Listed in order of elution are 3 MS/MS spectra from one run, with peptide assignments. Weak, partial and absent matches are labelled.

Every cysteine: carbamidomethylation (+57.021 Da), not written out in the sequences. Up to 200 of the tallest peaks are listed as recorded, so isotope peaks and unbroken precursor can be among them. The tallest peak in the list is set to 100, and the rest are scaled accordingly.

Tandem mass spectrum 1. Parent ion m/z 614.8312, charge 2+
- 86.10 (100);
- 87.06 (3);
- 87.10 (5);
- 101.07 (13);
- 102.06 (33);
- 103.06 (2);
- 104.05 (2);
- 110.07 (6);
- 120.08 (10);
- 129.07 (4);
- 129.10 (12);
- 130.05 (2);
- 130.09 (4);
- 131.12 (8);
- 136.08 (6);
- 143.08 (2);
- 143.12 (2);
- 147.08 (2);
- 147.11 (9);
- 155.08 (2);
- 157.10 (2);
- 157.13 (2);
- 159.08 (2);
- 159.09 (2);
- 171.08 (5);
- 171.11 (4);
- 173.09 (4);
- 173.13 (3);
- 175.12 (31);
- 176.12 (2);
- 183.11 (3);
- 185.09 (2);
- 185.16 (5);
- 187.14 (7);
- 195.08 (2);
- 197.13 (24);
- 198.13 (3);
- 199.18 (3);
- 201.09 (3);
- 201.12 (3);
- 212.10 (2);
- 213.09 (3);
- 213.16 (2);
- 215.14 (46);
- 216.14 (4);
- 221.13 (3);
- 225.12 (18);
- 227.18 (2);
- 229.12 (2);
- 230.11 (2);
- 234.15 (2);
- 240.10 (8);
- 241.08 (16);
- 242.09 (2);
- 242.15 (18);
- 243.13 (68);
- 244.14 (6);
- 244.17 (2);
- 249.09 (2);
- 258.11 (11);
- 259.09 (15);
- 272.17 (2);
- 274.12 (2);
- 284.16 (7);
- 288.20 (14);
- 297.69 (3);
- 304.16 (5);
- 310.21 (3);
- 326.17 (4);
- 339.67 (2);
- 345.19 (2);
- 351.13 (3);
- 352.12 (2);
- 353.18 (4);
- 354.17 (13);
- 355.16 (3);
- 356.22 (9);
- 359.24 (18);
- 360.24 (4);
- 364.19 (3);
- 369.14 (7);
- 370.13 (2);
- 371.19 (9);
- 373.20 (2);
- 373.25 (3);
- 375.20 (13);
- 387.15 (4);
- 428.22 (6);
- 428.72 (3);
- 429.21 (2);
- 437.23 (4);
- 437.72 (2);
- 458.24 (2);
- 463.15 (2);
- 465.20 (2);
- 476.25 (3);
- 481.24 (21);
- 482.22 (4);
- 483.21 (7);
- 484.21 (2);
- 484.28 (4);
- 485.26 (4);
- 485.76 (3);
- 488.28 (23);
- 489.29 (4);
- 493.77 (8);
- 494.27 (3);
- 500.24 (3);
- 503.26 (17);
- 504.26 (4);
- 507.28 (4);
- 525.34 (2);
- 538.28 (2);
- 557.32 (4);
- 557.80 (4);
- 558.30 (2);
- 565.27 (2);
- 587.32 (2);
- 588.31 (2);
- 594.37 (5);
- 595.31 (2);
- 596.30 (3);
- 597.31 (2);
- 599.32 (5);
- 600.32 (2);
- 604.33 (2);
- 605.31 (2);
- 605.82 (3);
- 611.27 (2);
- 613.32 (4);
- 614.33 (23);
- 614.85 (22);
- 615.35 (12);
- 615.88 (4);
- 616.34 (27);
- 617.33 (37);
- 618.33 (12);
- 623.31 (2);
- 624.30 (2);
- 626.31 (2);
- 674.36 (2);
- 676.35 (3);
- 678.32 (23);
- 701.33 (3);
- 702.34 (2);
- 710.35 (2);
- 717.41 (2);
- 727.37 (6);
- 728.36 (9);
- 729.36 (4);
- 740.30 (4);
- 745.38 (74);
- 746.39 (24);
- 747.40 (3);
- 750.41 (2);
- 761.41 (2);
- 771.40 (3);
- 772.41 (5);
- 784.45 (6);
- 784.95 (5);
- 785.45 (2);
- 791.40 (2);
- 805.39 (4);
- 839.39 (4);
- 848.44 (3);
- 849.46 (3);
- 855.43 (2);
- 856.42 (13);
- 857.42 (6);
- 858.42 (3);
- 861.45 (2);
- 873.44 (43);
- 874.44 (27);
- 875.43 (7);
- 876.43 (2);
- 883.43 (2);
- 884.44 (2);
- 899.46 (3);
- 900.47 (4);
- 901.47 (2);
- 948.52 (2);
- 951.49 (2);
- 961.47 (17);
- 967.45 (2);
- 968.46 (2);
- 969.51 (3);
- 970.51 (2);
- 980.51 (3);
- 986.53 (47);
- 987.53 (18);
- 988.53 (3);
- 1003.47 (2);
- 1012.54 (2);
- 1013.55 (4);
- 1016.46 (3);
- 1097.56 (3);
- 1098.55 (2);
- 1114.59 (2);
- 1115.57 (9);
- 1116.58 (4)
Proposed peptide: LELQQLQ(+0.98)AER [fair]; or LELQQ(+0.98)LQAER [speculative]
Source protein: Nestin (NES, P48681)
Residues: 223-232
Ions assigned, assuming the first: imm L/I 86.10, y6 745.38, b2 243.13, y8 986.53, a2 215.14, y7 873.44, y5 617.33, imm E 102.06, y1 175.12, y6 isotope 746.39, b2-H2O 225.12, y8 isotope 987.53, int LQ 242.15, y7-NH3 856.42, y3 375.20, imm Q 101.07, y5 isotope 618.33, int ELQ 371.19, y6-NH3 728.36, b3 356.22, y9 1115.57, y8++ 493.77, y7-NH3 isotope 857.42, b2 isotope 244.14, y6-H2O 727.37, y7-H2O++ 428.22, y5-H2O 599.32, y2 304.16, imm L/I isotope 87.10, b4 484.28, a2 isotope 216.14, y9 isotope 1116.58, int ELQ-H2O 353.18, y7++ 437.23, int Q(+0.98)A-CO 173.09, y6-H2O++ 364.19, y7-H2O++ isotope 428.72, y9-H2O 1097.56, int Q(+0.98)A 201.09, y8++ isotope 494.27, y8-NH3 969.51, y7-NH3 2nd isotope 858.42, y8 2nd isotope 988.53, y8-NH3 isotope 970.51, y9-NH3 1098.55, y7-H2O 855.43, y6++ 373.20, y1 isotope 176.12, b5-NH3 595.31, y5-H2O isotope 600.32, imm E isotope 103.06

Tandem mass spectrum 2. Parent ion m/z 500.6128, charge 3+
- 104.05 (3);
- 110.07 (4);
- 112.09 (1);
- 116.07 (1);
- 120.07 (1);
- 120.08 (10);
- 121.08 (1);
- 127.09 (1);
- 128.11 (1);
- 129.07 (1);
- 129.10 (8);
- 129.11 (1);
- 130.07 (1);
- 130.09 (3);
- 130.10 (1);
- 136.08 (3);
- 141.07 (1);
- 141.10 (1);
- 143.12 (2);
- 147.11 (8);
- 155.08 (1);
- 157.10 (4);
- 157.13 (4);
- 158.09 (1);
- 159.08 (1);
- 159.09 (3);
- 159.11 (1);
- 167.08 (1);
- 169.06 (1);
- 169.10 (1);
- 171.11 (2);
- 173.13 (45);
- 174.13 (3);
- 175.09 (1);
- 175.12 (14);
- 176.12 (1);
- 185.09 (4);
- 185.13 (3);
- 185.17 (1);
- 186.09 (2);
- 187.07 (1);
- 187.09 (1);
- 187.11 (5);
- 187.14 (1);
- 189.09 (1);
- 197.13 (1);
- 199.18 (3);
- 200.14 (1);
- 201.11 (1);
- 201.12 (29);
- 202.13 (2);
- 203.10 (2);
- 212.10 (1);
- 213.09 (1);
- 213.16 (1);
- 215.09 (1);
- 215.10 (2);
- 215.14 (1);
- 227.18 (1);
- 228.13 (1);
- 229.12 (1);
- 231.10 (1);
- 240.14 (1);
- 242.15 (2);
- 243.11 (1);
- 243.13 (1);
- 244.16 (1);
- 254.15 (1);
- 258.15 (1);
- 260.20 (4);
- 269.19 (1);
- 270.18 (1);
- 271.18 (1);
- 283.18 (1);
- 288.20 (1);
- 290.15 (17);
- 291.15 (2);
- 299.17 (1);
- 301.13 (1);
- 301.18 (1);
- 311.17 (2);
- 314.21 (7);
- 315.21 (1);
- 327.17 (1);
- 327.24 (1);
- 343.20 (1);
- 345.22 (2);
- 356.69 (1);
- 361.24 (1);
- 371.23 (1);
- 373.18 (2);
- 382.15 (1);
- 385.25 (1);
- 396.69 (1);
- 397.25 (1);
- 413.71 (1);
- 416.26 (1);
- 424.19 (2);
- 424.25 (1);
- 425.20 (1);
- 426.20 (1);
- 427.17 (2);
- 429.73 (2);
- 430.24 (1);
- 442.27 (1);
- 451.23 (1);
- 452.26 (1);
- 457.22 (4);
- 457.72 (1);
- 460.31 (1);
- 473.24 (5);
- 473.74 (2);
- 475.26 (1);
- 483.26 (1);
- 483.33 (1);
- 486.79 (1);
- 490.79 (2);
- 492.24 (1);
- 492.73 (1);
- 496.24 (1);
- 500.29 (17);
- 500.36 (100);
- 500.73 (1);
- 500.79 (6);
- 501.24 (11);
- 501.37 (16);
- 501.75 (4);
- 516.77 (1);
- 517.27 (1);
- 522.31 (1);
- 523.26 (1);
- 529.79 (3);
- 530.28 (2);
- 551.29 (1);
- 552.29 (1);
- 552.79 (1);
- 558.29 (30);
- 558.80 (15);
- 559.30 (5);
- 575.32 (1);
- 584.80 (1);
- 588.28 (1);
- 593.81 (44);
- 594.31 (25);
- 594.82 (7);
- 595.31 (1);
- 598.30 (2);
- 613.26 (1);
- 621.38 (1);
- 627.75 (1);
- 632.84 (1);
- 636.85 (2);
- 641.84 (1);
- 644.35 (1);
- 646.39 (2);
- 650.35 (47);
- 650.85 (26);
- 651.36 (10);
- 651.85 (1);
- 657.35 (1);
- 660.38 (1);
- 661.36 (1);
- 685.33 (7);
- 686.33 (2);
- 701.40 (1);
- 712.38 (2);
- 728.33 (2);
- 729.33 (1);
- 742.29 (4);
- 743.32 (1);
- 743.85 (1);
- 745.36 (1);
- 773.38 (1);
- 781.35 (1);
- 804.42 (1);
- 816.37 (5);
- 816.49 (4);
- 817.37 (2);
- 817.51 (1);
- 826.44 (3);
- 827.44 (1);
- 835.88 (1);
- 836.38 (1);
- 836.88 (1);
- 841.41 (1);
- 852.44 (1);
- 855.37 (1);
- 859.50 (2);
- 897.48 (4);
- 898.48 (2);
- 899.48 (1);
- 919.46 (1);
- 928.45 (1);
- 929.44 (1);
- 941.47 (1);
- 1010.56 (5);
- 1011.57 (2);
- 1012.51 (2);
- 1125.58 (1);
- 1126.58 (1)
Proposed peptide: SLLAGLSLPSRDDR [firm]
Cleavages seen: 9 of 13
Source protein: Integrator complex subunit 1 (INTS1, Q8N201)
Residues: 2000-2013
Ions assigned: y12++ 650.35, a2 173.13, y11++ 593.81, y10++ 558.29, b2 201.12, y12++ isotope 650.85, y11++ isotope 594.31, y2 290.15, y10++ isotope 558.80, y1 175.12, y12++ 2nd isotope 651.36, b3 314.21, y11++ 2nd isotope 594.82, y10++ 2nd isotope 559.30, y8++ 473.24, int PS-CO 157.10, int LA-CO 157.13, int PS 185.09, y9++ 529.79, a2 isotope 174.13, int LA 185.13, int LL-CO 199.18, int GL-CO 143.12, int LAG 242.15, y6-NH3 728.33, b2 isotope 202.13, y8++ isotope 473.74, y7++ 429.73, int GL 171.11, y6++ 373.18, y9++ isotope 530.28, y2 isotope 291.15, int LL 227.18, y6 745.36, y8-NH3 928.45, int AG 129.07, y1-NH3 158.09, b4 385.25, int GLS 258.15, y1 isotope 176.12, b3 isotope 315.21, int GLS-H2O 240.14, int PS-H2O 167.08, y11++ 3rd isotope 595.31, imm R-NH3 112.09, imm R 129.11, y12-NH3++ 641.84, y6-NH3 isotope 729.33, b5-H2O 424.25, int GLSL 371.23, b5 442.27

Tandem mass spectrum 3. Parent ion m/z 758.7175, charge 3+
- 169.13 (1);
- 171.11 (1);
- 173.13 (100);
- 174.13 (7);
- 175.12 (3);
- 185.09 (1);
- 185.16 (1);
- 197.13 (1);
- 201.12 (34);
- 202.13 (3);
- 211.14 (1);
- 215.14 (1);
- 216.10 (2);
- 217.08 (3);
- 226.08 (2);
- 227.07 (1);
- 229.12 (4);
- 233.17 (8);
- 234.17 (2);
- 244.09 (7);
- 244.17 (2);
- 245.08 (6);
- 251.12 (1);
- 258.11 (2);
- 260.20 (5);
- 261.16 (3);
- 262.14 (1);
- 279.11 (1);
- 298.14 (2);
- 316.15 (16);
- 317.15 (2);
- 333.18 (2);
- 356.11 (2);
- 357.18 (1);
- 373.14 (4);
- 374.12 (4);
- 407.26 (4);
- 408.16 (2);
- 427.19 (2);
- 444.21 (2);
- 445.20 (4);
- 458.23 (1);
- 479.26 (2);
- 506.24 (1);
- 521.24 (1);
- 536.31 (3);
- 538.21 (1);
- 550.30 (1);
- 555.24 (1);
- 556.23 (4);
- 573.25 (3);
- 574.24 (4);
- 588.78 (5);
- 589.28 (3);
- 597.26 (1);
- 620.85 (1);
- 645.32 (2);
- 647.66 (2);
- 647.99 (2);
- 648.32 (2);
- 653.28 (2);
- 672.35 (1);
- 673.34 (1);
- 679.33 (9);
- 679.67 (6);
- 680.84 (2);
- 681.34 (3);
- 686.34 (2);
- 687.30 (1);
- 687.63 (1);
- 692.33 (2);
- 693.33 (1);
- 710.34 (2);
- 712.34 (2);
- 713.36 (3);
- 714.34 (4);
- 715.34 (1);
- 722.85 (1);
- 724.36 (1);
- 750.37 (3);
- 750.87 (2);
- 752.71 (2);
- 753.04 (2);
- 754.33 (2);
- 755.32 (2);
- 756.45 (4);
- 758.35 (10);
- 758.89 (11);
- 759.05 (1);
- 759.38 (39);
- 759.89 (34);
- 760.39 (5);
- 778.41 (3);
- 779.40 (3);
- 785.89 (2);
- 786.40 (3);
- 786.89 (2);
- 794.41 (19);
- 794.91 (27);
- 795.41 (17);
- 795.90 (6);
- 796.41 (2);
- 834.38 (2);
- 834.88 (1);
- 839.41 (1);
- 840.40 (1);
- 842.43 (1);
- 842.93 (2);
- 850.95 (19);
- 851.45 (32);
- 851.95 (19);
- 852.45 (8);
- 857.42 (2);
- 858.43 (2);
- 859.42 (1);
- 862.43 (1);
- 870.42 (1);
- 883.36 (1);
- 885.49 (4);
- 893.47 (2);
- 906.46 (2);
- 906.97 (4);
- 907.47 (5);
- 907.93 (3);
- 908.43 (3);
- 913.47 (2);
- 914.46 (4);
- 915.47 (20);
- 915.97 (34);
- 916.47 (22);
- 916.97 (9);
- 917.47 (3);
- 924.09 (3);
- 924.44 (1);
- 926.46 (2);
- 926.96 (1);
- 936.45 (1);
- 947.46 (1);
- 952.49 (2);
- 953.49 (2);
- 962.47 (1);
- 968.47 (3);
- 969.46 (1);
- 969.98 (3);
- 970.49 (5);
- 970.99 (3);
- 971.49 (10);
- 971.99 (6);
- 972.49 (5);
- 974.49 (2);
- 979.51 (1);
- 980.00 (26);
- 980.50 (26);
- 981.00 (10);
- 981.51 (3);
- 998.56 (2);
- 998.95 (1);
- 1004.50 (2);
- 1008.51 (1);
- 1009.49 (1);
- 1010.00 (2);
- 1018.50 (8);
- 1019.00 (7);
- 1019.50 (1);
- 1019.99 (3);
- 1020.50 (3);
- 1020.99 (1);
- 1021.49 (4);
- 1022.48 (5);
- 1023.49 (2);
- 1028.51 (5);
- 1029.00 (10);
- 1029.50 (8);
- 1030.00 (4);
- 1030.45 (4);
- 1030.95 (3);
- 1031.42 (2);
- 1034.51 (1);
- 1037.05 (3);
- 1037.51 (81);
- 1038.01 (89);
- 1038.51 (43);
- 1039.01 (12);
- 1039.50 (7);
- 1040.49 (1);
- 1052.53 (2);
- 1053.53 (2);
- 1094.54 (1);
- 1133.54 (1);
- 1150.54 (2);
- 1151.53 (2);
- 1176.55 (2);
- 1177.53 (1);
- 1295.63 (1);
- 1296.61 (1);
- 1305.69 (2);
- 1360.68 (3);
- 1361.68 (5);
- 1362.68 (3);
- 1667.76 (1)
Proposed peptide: SLDQ(+0.98)EIARPLENENQEFLK [tentative]; or SLDQEIARPLEN(+0.98)ENQEFLK [speculative]; or SLDQEIARPLENENQ(+0.98)EFLK [speculative]; or SLDQEIARPLENEN(+0.98)QEFLK [speculative]
Source protein: Nestin (NES, P48681)
Residues: 790-808
Ions assigned, assuming the first: a2 173.13, y17++ isotope 1038.01, y17++ 1037.51, y17++ 2nd isotope 1038.51, y15++ isotope 915.97, b2 201.12, y14++ isotope 851.45, y13++ isotope 794.91, y16++ 980.00, y16++ isotope 980.50, y15++ 2nd isotope 916.47, y15++ 915.47, y14++ 2nd isotope 851.95, y13++ 794.41, y14++ 850.95, y13++ 2nd isotope 795.41, b3 316.15, y17++ 3rd isotope 1039.01, y16-NH3++ 971.49, y16++ 2nd isotope 981.00, y17-NH3++ 1029.00, y15++ 3rd isotope 916.97, y17-NH3++ isotope 1029.50, int FL-CO 233.17, y14++ 3rd isotope 852.45, int EN 244.09, a2 isotope 174.13, int DQ(+0.98) 245.08, y16-NH3++ isotope 971.99, y13++ 3rd isotope 795.90, y2 260.20, y17-H2O++ 1028.51, y15-NH3++ isotope 907.47, y16-NH3++ 2nd isotope 972.49, y11 isotope 1361.68, int DQ(+0.98)E 374.12, y3 407.26, b8 914.46, b5-H2O 556.23, int LD 229.12, y15-NH3++ 906.97, y17-NH3++ 2nd isotope 1030.00, b5 574.24, b4 445.20, int ENE 373.14, y8 1021.49, b2 isotope 202.13, y6 778.41, y11++ isotope 681.34, y4 536.31, y11 1360.68, y16++ 3rd isotope 981.51, int FL 261.16, int DQ(+0.98)-CO 217.08, y12-NH3++ 750.37, y11 2nd isotope 1362.68, y13-NH3++ isotope 786.40, int FL-CO isotope 234.17, b3 isotope 317.15, p-H2O+++ 752.71, y11++ 680.84, int DQ(+0.98)E-H2O 356.11, y13-NH3++ 785.89, int EN-CO 216.10, y15-H2O++ 906.46, p-H2O+++ isotope 753.04, int QE 258.11, b3-H2O 298.14, int EN-H2O 226.08, y9 1150.54, b4-H2O 427.19, int PL 211.14, y14-NH3++ 842.43, int LEN 357.18

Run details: Sample from Homo sapiens. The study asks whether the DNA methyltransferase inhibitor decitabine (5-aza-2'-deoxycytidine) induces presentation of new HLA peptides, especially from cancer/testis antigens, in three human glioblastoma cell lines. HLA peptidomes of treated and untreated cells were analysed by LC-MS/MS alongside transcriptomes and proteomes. Conditions of this sample: material: glioblastoma cell line cells. Acquired with HCD fragmentation.